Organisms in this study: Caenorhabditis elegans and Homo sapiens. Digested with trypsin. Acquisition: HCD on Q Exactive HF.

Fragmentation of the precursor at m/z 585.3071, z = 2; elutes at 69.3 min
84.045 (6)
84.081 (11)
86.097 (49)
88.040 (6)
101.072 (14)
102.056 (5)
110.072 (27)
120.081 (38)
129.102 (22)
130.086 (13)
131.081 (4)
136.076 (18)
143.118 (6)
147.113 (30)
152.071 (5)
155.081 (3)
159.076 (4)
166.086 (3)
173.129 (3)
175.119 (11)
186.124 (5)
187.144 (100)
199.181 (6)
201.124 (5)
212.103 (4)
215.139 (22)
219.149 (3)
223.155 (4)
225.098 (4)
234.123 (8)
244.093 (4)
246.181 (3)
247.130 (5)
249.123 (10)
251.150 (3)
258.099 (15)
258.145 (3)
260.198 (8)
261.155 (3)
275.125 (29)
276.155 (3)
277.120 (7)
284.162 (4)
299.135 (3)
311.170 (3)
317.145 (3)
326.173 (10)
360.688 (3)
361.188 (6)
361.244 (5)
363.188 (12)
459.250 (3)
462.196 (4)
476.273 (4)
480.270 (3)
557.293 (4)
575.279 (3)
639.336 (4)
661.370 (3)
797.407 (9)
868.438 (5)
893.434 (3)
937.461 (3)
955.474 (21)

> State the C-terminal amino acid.
Lysine, written K.

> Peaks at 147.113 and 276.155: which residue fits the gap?
The match is glutamate (E): gap 129.042, residue mass 129.043.

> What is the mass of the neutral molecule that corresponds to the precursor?
Subtract 1.00728 from the m/z and multiply the result by 2: 1168.600 Da.

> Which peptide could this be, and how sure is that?
TLSAGTYLSEK (confidence 99%)

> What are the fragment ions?
y1: 147.11
y2: 276.16
y3: 363.19
y4: 476.27
y5: 639.34
y7: 797.41
y8: 868.44
y9: 955.47
b2: 215.14
y1-18: 129.10
y1-17: 130.09
y2-18: 258.15
y4-17: 459.25
y9-18: 937.46
b3-18: 284.16
a2: 187.14
internal SA-28: 131.08
internal SA: 159.08
internal LS-28: 173.13
internal LS: 201.12
internal SAGT: 317.15
imm E-18: 84.05
imm K-17: 84.08
imm L/I: 86.10
imm E: 102.06
imm Y: 136.08

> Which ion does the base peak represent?
m/z 187.144 = a2; the first 2 residues (TL), charge 1+, minus CO.

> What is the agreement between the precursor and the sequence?
Taking 585.3061 as the calculated m/z, the error equals +1.8 ppm.

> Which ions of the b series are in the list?
b2.

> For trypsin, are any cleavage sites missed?
None present.